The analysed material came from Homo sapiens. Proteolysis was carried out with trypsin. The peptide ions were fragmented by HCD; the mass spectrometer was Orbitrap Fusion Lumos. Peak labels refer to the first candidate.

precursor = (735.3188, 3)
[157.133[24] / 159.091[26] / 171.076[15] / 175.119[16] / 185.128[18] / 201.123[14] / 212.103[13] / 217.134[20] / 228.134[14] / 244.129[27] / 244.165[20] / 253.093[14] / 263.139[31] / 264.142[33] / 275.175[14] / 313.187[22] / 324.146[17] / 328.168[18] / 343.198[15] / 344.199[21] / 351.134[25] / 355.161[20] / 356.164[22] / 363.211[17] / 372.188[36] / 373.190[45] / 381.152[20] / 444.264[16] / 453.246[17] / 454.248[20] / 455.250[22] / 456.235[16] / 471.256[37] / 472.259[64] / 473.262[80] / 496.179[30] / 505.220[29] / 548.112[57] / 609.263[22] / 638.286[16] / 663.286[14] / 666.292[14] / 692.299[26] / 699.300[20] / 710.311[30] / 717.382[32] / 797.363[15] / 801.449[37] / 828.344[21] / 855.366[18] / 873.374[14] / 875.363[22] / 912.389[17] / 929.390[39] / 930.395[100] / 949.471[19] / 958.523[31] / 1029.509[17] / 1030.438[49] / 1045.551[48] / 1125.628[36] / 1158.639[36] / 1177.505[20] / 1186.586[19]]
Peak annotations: 505.220 is y(3) +HWY, 699.300 is y(5) +GH, 828.344 is y(6) +E, 929.390 is y(7) +T, 1030.438 is y(8) +T, 1177.505 is y(9) +F, 666.292 is y(11)++ +GP, 381.152 is b(3) +DQH, 496.179 is b(4) +D, 609.263 is b(5) +L, 710.311 is b(6) +T, 873.374 is b(7) +Y, 930.395 is b(8) +G, 638.286 is b(11)++ +PFT, 692.299 is b(6)-H2O, 855.366 is b(7)-H2O, 159.091 is Imm-W
Interpretation: DQHDLTYGPFTTEGHHWY (99%)
Chemical formula: C101H130N26O31
Calculated monoisotopic mass: 2202.9395 Da
Error: -2.2 ppm
Cleavages seen: 12 of 17
Protein's organism: Homo sapiens
Precursor neutral mass: 2202.935 Da
Order not fixed by the main ion series: D1-H3, G14-H15, H16-Y18